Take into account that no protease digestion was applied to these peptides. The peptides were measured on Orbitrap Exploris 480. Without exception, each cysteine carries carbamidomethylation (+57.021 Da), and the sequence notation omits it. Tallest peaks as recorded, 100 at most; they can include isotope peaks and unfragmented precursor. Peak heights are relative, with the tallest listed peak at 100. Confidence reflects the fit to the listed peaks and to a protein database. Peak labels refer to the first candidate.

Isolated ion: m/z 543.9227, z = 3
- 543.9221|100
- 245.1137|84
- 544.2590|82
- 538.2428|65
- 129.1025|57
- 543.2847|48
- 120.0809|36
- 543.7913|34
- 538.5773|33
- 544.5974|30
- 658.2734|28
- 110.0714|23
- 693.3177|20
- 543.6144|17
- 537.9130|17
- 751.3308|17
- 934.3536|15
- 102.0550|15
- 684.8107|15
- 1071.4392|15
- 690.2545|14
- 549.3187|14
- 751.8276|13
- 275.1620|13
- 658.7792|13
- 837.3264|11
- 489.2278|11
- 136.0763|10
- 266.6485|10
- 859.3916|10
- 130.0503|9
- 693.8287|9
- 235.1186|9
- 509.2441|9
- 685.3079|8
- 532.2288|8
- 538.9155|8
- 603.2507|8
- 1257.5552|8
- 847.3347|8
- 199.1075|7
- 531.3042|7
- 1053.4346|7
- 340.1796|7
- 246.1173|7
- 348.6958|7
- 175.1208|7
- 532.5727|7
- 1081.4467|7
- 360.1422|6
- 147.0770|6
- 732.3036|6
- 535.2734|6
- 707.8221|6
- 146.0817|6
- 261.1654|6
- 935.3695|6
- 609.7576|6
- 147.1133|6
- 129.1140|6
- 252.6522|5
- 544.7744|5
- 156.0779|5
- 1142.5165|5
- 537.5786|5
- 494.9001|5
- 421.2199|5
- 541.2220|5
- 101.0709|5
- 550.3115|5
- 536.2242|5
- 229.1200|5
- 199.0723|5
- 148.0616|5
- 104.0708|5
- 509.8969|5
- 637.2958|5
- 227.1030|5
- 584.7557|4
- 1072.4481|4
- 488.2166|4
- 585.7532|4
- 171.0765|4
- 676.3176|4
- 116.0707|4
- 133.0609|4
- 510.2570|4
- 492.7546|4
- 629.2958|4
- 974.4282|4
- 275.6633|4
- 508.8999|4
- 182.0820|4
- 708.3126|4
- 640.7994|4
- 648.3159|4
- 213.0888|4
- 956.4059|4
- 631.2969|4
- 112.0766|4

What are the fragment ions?
102.0550: imm. E
110.0714: imm. H
120.0809: imm. F
130.0503: y1-H2O
148.0616: y1
199.1075: b2-NH3
213.0888: internal DP
227.1030: y2-H2O
235.1186: internal PH
245.1137: y2
246.1173: y2 M+1
266.6485: b5-NH3++
275.1620: b5++
275.6633: b5++ M+1
340.1796: b6-NH3++
348.6958: b6++
360.1422: y3
421.2199: internal SVPH
531.3042: b5-H2O
537.9130: p-H2O+++
538.2428: p-NH3+++
538.5773: p-NH3+++ M+1
538.9155: p-NH3+++ M+2
541.2220: y9++
543.9221: p+++
544.2590: p+++ M+1
544.5974: p+++ M+2
549.3187: b5
603.2507: y5
609.7576: y10++
658.2734: y11++
658.7792: y11++ M+1
684.8107: b12-NH3++
685.3079: b12-NH3++ M+1
693.3177: b12++
707.8221: y12++
732.3036: y6
751.3308: y13++
751.8276: y13++ M+1
847.3347: y7
934.3536: y8
1081.4467: y9
1142.5165: b10

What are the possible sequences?
KSVPHFSDEDKDPE (almost certain, 99%)